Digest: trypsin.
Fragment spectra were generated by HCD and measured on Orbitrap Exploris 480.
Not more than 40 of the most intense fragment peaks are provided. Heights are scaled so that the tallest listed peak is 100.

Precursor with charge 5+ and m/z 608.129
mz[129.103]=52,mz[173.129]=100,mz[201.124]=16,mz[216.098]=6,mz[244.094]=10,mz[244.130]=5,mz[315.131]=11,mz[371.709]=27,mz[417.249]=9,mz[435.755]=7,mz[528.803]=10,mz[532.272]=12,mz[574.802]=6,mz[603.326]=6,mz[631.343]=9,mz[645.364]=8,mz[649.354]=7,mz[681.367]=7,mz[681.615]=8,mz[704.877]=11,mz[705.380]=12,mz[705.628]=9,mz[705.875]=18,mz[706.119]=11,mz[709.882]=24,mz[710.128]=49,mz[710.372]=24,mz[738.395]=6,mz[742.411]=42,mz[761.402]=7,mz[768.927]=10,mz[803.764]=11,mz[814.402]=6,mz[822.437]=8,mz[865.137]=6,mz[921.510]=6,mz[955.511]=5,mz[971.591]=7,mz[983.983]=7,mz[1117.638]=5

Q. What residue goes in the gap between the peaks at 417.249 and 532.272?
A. Gap 115.023: aspartate (D), residue mass 115.027.

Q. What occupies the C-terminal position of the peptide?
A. Lysine, K.

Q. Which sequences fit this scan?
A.
  SLNEAIKEEIEMIKFIYDKPIDAQAK [very strong, 99%]

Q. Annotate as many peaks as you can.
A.
129.10	y1-H2O
173.13	a2
201.12	b2
216.10	NE-CO internal
244.09	NE internal
244.13	DK internal
315.13	NEA internal
371.71	y7(2+)
417.25	y4
435.76	y8(2+)
532.27	y5
574.80	y10(2+)
631.34	y11(2+)
704.88	y12(2+)
705.38	y12(2+) isotope
742.41	y7
768.93	y13(2+)
803.76	y20(3+)
865.14	y22(3+)
955.51	y16(2+)

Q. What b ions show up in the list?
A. b2.